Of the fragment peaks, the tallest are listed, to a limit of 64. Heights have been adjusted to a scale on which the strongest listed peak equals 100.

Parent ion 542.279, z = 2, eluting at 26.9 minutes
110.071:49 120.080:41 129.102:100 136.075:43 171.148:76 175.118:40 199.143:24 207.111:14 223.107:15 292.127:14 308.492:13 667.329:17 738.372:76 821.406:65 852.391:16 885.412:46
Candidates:
#1 VVM(ox)AESLYR | 0.99
Modifications: oxidation on M3 | Molecular formula: C47H78N12O15S | Theoretical neutral mass: 1082.5430 Da | Source protein: Ribosomal RNA large subunit methyltransferase H (rlmH, Q9KTF1) | Species: Vibrio cholerae | Order not shown by the fragments: E5-Y8
Assignments:
110.071 49 ?
120.080 41 ?
129.102 100 ?
136.075 43 immonium Y
171.148 76 a(2)
175.118 40 y(1)
199.143 24 b(2)
207.111 14 ?
223.107 15 ?
292.127 14 ?
308.492 13 ?
667.329 17 y(5)
738.372 76 y(6)
821.406 65 y(7)-CH4SO
852.391 16 ?
885.412 46 y(7)

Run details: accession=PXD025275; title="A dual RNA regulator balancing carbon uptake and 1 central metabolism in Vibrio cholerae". This one is from Vibrio cholerae O1 biovar El Tor str. N16961. Sample details: material: cell lysate immunoprecipitate; genotype: wild type with empty vector control; treatment: anti-FLAG pull-down; medium: LB; time: mid-log phase. Proteolysis: trypsin. Data were collected with HCD fragmentation on Q Exactive Plus.